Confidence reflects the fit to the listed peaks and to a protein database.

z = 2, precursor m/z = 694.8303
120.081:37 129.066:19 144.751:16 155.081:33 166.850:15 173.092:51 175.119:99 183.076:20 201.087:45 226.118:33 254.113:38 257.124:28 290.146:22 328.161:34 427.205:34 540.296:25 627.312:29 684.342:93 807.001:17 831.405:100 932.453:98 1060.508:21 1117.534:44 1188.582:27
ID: EAAGQTFGSLHDR
Assignment confidence: confident
Elemental formula: C58H89N19O21
Precursor error: -1.4 ppm
Explained intensity: 88%
Backbone bonds with an ion: 11 of 12
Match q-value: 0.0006
Annotated peaks:
120.081: Imm-F
129.066: int AG
173.092: a2
175.119: y1
183.076: b2-H2O
201.087: b2
254.113: b3-H2O
257.124: int AGQ
290.146: y2
328.161: int AAGQ
427.205: y3
540.296: y4
627.312: y5
684.342: y6
831.405: y7
932.453: y8
1060.508: y9
1117.534: y10
1188.582: y11

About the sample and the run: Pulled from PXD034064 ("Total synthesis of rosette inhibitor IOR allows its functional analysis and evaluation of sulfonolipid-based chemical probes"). The enzyme used for digestion was trypsin.